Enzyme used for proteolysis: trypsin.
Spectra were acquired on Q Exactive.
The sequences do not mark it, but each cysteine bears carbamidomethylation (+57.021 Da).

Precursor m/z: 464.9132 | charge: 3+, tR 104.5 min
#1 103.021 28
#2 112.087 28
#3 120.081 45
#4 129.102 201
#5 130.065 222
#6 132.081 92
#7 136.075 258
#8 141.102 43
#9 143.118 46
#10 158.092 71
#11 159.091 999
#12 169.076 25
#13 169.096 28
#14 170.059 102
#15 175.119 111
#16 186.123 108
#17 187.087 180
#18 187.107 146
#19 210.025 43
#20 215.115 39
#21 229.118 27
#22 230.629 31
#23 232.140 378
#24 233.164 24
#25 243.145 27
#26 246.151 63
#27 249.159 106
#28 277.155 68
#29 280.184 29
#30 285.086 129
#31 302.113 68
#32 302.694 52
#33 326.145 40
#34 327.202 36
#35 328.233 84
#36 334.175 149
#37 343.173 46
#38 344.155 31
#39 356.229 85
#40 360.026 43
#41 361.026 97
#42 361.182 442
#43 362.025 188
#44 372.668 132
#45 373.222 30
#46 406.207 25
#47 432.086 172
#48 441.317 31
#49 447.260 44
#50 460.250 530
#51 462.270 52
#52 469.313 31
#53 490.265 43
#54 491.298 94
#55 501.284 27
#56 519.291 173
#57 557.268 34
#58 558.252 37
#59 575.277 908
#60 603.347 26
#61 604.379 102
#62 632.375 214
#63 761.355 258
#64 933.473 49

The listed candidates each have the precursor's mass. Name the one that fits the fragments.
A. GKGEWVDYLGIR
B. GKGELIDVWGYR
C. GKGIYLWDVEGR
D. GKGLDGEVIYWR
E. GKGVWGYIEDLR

The answer is GKGIYLWDVEGR, option C. Series b and y, matched ions: 3 for A, 3 for B, 13 for C, 4 for D and 3 for E.

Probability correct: 0.99
Peak annotations:
112.087: imm(R-NH3)
136.075: imm(Y)
158.092: y1-NH3
159.091: imm(W)
169.096: b2-NH3
175.119: y1
186.123: b2
215.115: y2-NH3
229.118: internal VE
230.629: y4^2+
232.140: y2
243.145: b3
249.159: internal IY-CO
277.155: internal IY
302.113: internal WD
328.233: a4
334.175: internal GIY
343.173: y3-H2O
344.155: y3-NH3
356.229: b4
361.182: y3
372.668: y6-NH3^2+
447.260: internal GIYL
460.250: y4
462.270: internal KGIY
491.298: a5
501.284: b5-H2O
519.291: b5
557.268: y5-H2O
558.252: y5-NH3
575.277: y5
604.379: a6
632.375: b6
761.355: y6
933.473: b8